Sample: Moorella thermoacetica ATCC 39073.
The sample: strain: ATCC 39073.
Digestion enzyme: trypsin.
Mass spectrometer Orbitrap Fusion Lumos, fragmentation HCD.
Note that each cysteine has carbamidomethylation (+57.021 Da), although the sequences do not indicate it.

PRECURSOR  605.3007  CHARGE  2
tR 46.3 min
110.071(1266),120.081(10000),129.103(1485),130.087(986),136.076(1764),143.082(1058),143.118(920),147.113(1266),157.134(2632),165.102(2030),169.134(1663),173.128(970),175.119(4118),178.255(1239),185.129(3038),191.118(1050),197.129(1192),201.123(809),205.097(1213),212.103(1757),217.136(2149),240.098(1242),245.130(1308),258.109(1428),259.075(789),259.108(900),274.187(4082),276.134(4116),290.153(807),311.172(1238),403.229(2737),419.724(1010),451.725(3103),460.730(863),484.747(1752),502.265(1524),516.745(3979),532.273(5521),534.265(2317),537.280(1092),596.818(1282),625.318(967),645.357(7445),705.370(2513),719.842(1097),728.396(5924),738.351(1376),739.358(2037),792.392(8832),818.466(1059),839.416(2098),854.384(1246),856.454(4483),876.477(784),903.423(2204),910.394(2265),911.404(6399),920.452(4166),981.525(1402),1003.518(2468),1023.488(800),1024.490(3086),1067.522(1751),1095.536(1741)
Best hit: AAFQM(ox)IEEVR
Chance of being right: 99%
Modified residues: oxidation on M5
Precursor mass error: +0.7 ppm
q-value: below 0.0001
Source protein: Putative K(+)-stimulated pyrophosphate-energized sodium pump 1 (hppA1, Q2RIS7)
Location: 518-527
Taxon: Moorella thermoacetica
Neutral mass: 1208.587 Da
Interpreted peaks:
110.071(1266) [n/a],120.081(10000) [imm F],129.103(1485) [n/a],130.087(986) [n/a],136.076(1764) [n/a],143.082(1058) [b2],143.118(920) [n/a],147.113(1266) [n/a],157.134(2632) [n/a],165.102(2030) [n/a],169.134(1663) [n/a],173.128(970) [n/a],175.119(4118) [y1],178.255(1239) [n/a],185.129(3038) [n/a],191.118(1050) [n/a],197.129(1192) [n/a],201.123(809) [n/a],205.097(1213) [n/a],212.103(1757) [n/a],217.136(2149) [n/a],240.098(1242) [n/a],245.130(1308) [n/a],258.109(1428) [n/a],259.075(789) [n/a],259.108(900) [n/a],274.187(4082) [y2],276.134(4116) [n/a],290.153(807) [b3],311.172(1238) [n/a],403.229(2737) [y3],419.724(1010) [n/a],451.725(3103) [y7-H2O²⁺],460.730(863) [y7²⁺],484.747(1752) [n/a],502.265(1524) [y8-CH4SO²⁺],516.745(3979) [n/a],532.273(5521) [y4],534.265(2317) [y8²⁺],537.280(1092) [n/a],596.818(1282) [n/a],625.318(967) [n/a],645.357(7445) [y5],705.370(2513) [n/a],719.842(1097) [n/a],728.396(5924) [y6-CH4SO],738.351(1376) [n/a],739.358(2037) [n/a],792.392(8832) [y6],818.466(1059) [n/a],839.416(2098) [n/a],854.384(1246) [n/a],856.454(4483) [y7-CH4SO],876.477(784) [n/a],903.423(2204) [y7-NH3],910.394(2265) [n/a],911.404(6399) [n/a],920.452(4166) [y7],981.525(1402) [n/a],1003.518(2468) [y8-CH4SO],1023.488(800) [n/a],1024.490(3086) [n/a],1067.522(1751) [y8],1095.536(1741) [n/a]